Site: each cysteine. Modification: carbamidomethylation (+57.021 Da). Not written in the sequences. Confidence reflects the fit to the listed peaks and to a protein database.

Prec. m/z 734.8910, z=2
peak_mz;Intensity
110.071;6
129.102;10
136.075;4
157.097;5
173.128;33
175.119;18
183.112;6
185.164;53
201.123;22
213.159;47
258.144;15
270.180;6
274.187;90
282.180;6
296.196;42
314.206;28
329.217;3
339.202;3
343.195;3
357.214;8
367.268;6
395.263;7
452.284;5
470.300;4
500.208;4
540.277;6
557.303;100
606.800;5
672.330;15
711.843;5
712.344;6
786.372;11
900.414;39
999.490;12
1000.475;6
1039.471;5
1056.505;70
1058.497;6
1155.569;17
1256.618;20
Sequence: IVTVGVNNDPADVR
Match probability: 0.99
Competing matches: none in contention
Mass error: -0.5 ppm
Explained intensity: 91%
Backbone bonds with an ion: 10 of 13
Source protein: Condensin complex subunit 3 (NCAPG, Q9BPX3)
Residues: 473-486
Neutral mass: 1467.767 Da
Stretches of unproven order: I1-V2, P10-D12
Peak assignments: 129.102 -> int(VG-CO), 157.097 -> int(VG), 173.128 -> int(VT-CO), 175.119 -> y1, 183.112 -> int(VT-H2O), 185.164 -> a2, 201.123 -> int(VT), 213.159 -> b2, 258.144 -> int(TVG), 274.187 -> y2, 296.196 -> b3-H2O, 314.206 -> b3, 357.214 -> int(VTVG), 395.263 -> b4-H2O, 452.284 -> b5-H2O, 470.300 -> b5, 540.277 -> y5-NH3, 557.303 -> y5, 672.330 -> y6, 786.372 -> y7, 900.414 -> y8, 999.490 -> y9, 1039.471 -> y10-NH3, 1056.505 -> y10, 1155.569 -> y11, 1256.618 -> y12

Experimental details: The sample was taken from Homo sapiens. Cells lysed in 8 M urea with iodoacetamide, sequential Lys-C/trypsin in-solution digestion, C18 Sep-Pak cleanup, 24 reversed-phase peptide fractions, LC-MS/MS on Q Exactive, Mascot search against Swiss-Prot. Fragmentation was carried out by HCD.